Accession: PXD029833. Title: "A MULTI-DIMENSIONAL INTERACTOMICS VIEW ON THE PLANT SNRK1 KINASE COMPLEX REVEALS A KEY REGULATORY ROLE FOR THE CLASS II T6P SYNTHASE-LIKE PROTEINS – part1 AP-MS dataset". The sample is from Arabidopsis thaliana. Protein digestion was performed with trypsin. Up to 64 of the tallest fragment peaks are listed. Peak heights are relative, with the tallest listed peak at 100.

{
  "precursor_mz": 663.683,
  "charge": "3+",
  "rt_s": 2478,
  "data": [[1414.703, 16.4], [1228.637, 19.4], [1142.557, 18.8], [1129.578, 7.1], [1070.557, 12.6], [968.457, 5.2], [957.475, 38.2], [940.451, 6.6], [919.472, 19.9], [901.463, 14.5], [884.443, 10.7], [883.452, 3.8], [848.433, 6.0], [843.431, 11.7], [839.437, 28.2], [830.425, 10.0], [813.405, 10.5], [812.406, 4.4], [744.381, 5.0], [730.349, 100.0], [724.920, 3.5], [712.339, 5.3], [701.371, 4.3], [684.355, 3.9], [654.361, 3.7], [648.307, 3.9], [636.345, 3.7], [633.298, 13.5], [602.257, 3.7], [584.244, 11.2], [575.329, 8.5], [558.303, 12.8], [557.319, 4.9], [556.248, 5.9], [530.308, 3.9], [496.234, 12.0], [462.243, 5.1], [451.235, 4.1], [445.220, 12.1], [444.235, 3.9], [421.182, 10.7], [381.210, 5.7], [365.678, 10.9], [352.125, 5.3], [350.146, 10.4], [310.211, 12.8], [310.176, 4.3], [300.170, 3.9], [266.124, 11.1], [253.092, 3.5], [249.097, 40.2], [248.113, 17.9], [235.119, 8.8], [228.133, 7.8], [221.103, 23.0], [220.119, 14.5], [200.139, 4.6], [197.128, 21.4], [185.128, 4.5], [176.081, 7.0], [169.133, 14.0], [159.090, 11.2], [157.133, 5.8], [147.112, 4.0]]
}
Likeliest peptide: QHPVIWSAINLPHDAYK
ID confidence: high, 99%
Also possible: none found
Share of listed intensity explained: 78% | Backbone bonds with an ion: 14 of 16 | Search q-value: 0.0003 | Measured neutral mass: 1988.027 Da
Fragment annotation: {"y6": 730.349, "b2-NH3": 249.097, "y8": 957.475, "internal PV": 197.128, "b8": 919.472, "y11": 1228.637, "b2-H2O": 248.113, "y12": 1414.703, "b8-H2O": 901.463, "internal PV-CO": 169.133, "y5": 633.298, "internal PVI": 310.211, "b5-NH3": 558.303, "y9": 1070.557, "b4-NH3": 445.220, "y4": 496.234, "y7": 843.431, "immonium W": 159.090, "internal PHDAY": 584.244, "b2": 266.124, "y6++": 365.678, "internal PHDA": 421.182, "internal PHD": 350.146, "b7-H2O": 830.425, "internal HP": 235.119, "b5": 575.329, "internal IN": 228.133, "b10-NH3": 1129.578, "y8-NH3": 940.451, "b7": 848.433, "internal AI-CO": 157.133, "y3": 381.210, "y6-H2O": 712.339, "b4": 462.243, "b6-NH3": 744.381, "b5-H2O": 557.319, "internal IN-CO": 200.139, "internal AI": 185.128, "y2": 310.176, "b8-H2O++": 451.235, "y1": 147.112, "b4-H2O": 444.235, "internal IW": 300.170, "internal PVIWSA": 654.361, "internal HD": 253.092}